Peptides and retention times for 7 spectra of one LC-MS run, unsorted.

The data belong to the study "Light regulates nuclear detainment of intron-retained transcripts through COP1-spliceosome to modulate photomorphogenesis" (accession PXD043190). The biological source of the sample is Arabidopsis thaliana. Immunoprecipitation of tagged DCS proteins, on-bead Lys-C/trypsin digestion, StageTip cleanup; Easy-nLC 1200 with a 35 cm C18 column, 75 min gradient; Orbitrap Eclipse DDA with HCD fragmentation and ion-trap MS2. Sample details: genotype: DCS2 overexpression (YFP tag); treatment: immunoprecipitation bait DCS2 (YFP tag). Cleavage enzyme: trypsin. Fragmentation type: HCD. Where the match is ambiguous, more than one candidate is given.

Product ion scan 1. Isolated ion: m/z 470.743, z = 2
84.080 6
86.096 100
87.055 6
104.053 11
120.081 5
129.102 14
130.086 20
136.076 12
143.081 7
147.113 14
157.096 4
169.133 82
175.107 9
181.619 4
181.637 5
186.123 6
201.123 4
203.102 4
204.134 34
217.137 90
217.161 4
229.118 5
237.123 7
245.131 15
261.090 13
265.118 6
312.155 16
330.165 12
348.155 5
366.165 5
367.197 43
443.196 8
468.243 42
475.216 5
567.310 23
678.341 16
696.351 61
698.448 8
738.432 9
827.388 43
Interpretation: IMEVTYGK, 99%
Annotation:
84.080 6 imm K-NH3
86.096 100 imm L/I
87.055 6 ?
104.053 11 imm M
120.081 5 ?
129.102 14 y1-H2O
130.086 20 y1-NH3
136.076 12 imm Y
143.081 7 ?
147.113 14 y1
157.096 4 ?
169.133 82 ?
175.107 9 ?
181.619 4 ?
181.637 5 ?
186.123 6 y2-H2O
201.123 4 VT internal
203.102 4 ?
204.134 34 y2
217.137 90 a2
217.161 4 ?
229.118 5 EV internal
237.123 7 TY-CO internal
245.131 15 b2
261.090 13 ME internal
265.118 6 TY internal
312.155 16 EVT-H2O internal
330.165 12 EVT internal
348.155 5 ?
366.165 5 ?
367.197 43 y3
443.196 8 ?
468.243 42 y4
475.216 5 ?
567.310 23 y5
678.341 16 y6-H2O
696.351 61 y6
698.448 8 ?
738.432 9 ?
827.388 43 y7
Retention time: 38.4 min

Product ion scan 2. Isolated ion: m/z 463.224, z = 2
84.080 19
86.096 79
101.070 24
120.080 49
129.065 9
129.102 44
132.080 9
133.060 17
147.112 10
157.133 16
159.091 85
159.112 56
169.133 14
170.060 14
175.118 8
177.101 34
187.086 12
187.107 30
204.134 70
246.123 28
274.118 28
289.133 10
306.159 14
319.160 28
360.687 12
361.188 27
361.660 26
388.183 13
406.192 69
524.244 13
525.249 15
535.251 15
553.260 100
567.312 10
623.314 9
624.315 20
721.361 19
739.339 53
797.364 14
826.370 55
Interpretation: VSWFSDGK, 99%
Annotation:
84.080 19 imm K-NH3
86.096 79 ?
101.070 24 ?
120.080 49 imm F
129.065 9 ?
129.102 44 y1-H2O
132.080 9 ?
133.060 17 ?
147.112 10 y1
157.133 16 ?
159.091 85 imm W
159.112 56 a2
169.133 14 ?
170.060 14 ?
175.118 8 ?
177.101 34 ?
187.086 12 ?
187.107 30 b2
204.134 70 y2
246.123 28 SW-CO internal
274.118 28 SW internal
289.133 10 ?
306.159 14 ?
319.160 28 y3
360.687 12 ?
361.188 27 ?
361.660 26 y6-NH3^2
388.183 13 y4-H2O
406.192 69 y4
524.244 13 ?
525.249 15 ?
535.251 15 y5-H2O
553.260 100 y5
567.312 10 ?
623.314 9 ?
624.315 20 ?
721.361 19 ?
739.339 53 y6
797.364 14 ?
826.370 55 y7
Retention time: 52.1 min

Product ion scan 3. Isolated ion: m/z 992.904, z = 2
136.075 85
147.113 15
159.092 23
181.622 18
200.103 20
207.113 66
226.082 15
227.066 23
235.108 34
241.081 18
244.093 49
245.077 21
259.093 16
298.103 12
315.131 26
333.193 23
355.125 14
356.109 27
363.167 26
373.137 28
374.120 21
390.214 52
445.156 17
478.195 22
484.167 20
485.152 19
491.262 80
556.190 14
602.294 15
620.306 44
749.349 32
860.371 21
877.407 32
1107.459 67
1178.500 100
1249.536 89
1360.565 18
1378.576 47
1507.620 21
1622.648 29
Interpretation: YAQDEEAADDQEETGWK, 99%
Annotation:
136.075 85 imm Y
147.113 15 y1
159.092 23 imm W
181.622 18 ?
200.103 20 AQ internal
207.113 66 a2
226.082 15 ?
227.066 23 DE-H2O internal
235.108 34 b2
241.081 18 EE-H2O internal
244.093 49 QD internal
245.077 21 DE internal
259.093 16 EE internal
298.103 12 ?
315.131 26 AQD internal
333.193 23 y2
355.125 14 QDE-H2O internal
356.109 27 DEE-H2O internal
363.167 26 b3
373.137 28 QDE internal
374.120 21 DEE internal
390.214 52 y3
445.156 17 DEEA internal
478.195 22 b4
484.167 20 ?
485.152 19 ?
491.262 80 y4
556.190 14 ?
602.294 15 y5-H2O
620.306 44 y5
749.349 32 y6
860.371 21 ?
877.407 32 y7
1107.459 67 y9
1178.500 100 y10
1249.536 89 y11
1360.565 18 y12-H2O
1378.576 47 y12
1507.620 21 y13
1622.648 29 y14
Retention time: 43.3 min

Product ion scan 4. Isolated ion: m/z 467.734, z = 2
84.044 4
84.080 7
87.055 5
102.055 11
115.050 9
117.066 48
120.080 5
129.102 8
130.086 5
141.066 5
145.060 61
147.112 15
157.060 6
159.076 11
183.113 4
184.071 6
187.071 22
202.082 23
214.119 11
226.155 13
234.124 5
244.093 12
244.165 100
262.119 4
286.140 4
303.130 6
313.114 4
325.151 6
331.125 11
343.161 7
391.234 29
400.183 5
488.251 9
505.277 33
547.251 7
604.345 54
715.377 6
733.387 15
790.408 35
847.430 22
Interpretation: SGGEVNFPK, 99%
Annotation:
84.044 4 imm E-H2O
84.080 7 imm K-NH3
87.055 5 imm N
102.055 11 imm E
115.050 9 GG internal
117.066 48 a2
120.080 5 imm F
129.102 8 y1-H2O
130.086 5 y1-NH3
141.066 5 ?
145.060 61 b2
147.112 15 y1
157.060 6 ?
159.076 11 GE-CO internal
183.113 4 ?
184.071 6 b3-H2O
187.071 22 GE internal
202.082 23 b3
214.119 11 VN internal
226.155 13 y2-H2O
234.124 5 NF-CO internal
244.093 12 GGE internal
244.165 100 y2
262.119 4 NF internal
286.140 4 GEV internal
303.130 6 a4
313.114 4 b4-H2O
325.151 6 EVN-H2O internal
331.125 11 b4
343.161 7 EVN internal
391.234 29 y3
400.183 5 GEVN internal
488.251 9 y4-NH3
505.277 33 y4
547.251 7 ?
604.345 54 y5
715.377 6 y6-H2O
733.387 15 y6
790.408 35 y7
847.430 22 y8
Retention time: 32.4 min

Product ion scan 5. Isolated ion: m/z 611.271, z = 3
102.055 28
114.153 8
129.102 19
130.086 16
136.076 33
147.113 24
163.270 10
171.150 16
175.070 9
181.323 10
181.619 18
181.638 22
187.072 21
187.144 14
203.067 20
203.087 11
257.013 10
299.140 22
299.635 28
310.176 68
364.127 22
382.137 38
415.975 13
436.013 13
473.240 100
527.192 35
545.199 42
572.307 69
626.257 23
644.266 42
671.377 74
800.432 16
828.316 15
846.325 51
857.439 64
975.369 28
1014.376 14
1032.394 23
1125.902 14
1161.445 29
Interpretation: EDHYVSDEGEVVYYK, 99%
Annotation:
102.055 28 a1
114.153 8 ?
129.102 19 y1-H2O
130.086 16 y1-NH3
136.076 33 imm Y
147.113 24 y1
163.270 10 ?
171.150 16 ?
175.070 9 SD-CO internal
181.323 10 ?
181.619 18 ?
181.638 22 ?
187.072 21 EG internal
187.144 14 ?
203.067 20 SD internal
203.087 11 ?
257.013 10 ?
299.140 22 ?
299.635 28 ?
310.176 68 y2
364.127 22 b3-H2O
382.137 38 b3
415.975 13 ?
436.013 13 ?
473.240 100 y3
527.192 35 b4-H2O
545.199 42 b4
572.307 69 y4
626.257 23 b5-H2O
644.266 42 b5
671.377 74 y5
800.432 16 ?
828.316 15 b7-H2O
846.325 51 b7
857.439 64 y7
975.369 28 b8
1014.376 14 b9-H2O
1032.394 23 b9
1125.902 14 ?
1161.445 29 b10
Retention time: 52.0 min

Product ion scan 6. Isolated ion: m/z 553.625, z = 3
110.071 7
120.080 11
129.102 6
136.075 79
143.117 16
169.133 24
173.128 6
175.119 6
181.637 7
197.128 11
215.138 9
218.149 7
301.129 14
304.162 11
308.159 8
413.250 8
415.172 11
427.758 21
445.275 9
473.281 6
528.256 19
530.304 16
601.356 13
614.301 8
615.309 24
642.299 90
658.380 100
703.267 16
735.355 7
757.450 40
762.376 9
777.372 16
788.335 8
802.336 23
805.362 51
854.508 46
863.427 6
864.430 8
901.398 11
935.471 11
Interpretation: HYGGINYPVGGVGGIAK, 99%
Annotation:
110.071 7 imm H
120.080 11 ?
129.102 6 y1-H2O
136.075 79 imm Y
143.117 16 ?
169.133 24 PV-CO internal
173.128 6 ?
175.119 6 ?
181.637 7 ?
197.128 11 PV internal
215.138 9 ?
218.149 7 y2
301.129 14 b2
304.162 11 ?
308.159 8 ?
413.250 8 ?
415.172 11 b4
427.758 21 y10^2
445.275 9 y5
473.281 6 ?
528.256 19 b5
530.304 16 ?
601.356 13 ?
614.301 8 a6
615.309 24 ?
642.299 90 b6
658.380 100 ?
703.267 16 ?
735.355 7 ?
757.450 40 y9
762.376 9 ?
777.372 16 a7
788.335 8 b7-NH3
802.336 23 ?
805.362 51 b7
854.508 46 y10
863.427 6 ?
864.430 8 ?
901.398 11 ?
935.471 11 ?
Retention time: 64.0 min

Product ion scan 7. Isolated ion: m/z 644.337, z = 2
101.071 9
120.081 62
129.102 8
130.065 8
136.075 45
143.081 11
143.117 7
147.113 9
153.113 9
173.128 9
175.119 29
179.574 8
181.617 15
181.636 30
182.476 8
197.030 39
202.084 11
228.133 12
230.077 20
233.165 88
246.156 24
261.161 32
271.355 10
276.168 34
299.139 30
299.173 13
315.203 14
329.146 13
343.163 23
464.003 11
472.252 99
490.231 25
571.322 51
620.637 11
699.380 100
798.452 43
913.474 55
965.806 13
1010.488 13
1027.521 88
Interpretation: FLNDVQVPEAR, 99%
Annotation:
101.071 9 imm Q
120.081 62 imm F
129.102 8 ?
130.065 8 ?
136.075 45 ?
143.081 11 ?
143.117 7 ?
147.113 9 ?
153.113 9 ?
173.128 9 ?
175.119 29 y1
179.574 8 ?
181.617 15 ?
181.636 30 ?
182.476 8 ?
197.030 39 ?
202.084 11 ND-CO internal
228.133 12 LN internal
230.077 20 ND internal
233.165 88 a2
246.156 24 y2
261.161 32 b2
271.355 10 ?
276.168 34 ?
299.139 30 ?
299.173 13 ?
315.203 14 ?
329.146 13 NDV internal
343.163 23 LND internal
464.003 11 ?
472.252 99 y4
490.231 25 b4
571.322 51 y5
620.637 11 ?
699.380 100 y6
798.452 43 y7
913.474 55 b8
965.806 13 ?
1010.488 13 y9-NH3
1027.521 88 y9
Retention time: 66.7 min